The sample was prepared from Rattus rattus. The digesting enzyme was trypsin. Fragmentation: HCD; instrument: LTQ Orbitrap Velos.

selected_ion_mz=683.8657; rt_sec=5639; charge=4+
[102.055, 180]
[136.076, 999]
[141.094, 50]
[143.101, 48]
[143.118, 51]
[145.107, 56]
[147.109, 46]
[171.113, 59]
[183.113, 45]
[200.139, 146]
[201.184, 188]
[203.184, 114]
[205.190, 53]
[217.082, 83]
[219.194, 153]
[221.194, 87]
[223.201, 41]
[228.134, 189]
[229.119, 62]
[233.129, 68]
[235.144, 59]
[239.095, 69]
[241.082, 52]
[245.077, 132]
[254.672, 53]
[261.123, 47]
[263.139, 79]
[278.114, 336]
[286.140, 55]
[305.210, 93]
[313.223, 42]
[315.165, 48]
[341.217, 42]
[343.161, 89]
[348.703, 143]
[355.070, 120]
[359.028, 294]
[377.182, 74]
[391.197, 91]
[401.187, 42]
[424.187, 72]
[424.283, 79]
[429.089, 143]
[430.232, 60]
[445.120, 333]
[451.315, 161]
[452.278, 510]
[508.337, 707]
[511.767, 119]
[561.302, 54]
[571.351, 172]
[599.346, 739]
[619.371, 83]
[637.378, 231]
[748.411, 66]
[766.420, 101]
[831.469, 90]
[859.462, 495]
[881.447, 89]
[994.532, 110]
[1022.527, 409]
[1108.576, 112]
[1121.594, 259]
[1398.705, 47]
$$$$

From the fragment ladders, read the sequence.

The precursor at m/z 683.8657 with charge 4+ has a neutral mass of 2731.434 Da.

y ladder (C-terminus first), start = water + proton (19.018):
y1 451.315: +432.297 = K(+304.21)
y2 508.337: +57.022 = G
y3 637.378: +129.041 = E
y4 766.420: +129.042 = E
y5 881.447: +115.027 = D
y6 994.532: +113.085 = L/I
y 1108.576: +114.044 = maybe N, or G + G
Beyond the last y ion, up to the whole peptide (MH+): 1623.86 = an unread stretch

Reading from the N-terminal end, the b series starts at a proton (1.007):
b1 452.278: +451.271 = F with the terminal +304.21
b2 599.346: +147.068 = F
b4 859.462: +260.116 = possibly L/I + M(+15.99), or P + Y (order not shown)
b5 1022.527: +163.065 = Y
b6 1121.594: +99.067 = V
b8 1398.705: +277.111 = possibly N + Y (order not shown)

Between the cleavages of b 1398.705 and y 1108.576, by the precursor mass: 226.17 = maybe L/I + L/I

The steps fix (+304.21)-FF(260.116 Da)YV(277.111 Da)(226.17 Da)(114.044 Da)LDEEGK(+304.21), where a mass stands for residues that they leave open. Any L could be I.

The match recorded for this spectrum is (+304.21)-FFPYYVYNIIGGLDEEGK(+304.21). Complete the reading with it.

PY weighs 260.116, for the gap of 260.116.
YN weighs 277.106, for the gap of 277.111.
II weighs 226.168, for the gap of 226.17.
GG weighs 114.043, for the gap of 114.044.
The whole peptide comes to 2731.436 Da, against 2731.434 measured.

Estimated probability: 0.99
Ions assigned: 102.055 is imm. E | 136.076 is imm. Y | 143.118 is int(IG-CO) | 171.113 is int(IG) | 200.139 is int(NI-CO) | 217.082 is int(DE-CO) | 228.134 is int(NI) | 229.119 is int(LD) | 233.129 is int(PY-CO) | 235.144 is int(YV-CO) | 245.077 is int(DE) | 254.672 is y2++ | 261.123 is int(PY) | 263.139 is int(YV) | 278.114 is int(YN) | 286.140 is int(GLD) | 305.210 is whole tag | 341.217 is int(NII) | 343.161 is int(GGLD) | 377.182 is int(VYN) | 391.197 is int(YNI) | 424.187 is int(PYY) | 424.283 is a1 | 451.315 is y1 | 452.278 is b1 | 508.337 is y2 | 571.351 is a2 | 599.346 is b2 | 619.371 is y3-H2O | 637.378 is y3 | 748.411 is y4-H2O | 766.420 is y4 | 831.469 is a4 | 859.462 is b4 | 881.447 is y5 | 994.532 is y6 | 1022.527 is b5 | 1108.576 is y8 | 1121.594 is b6 | 1398.705 is b8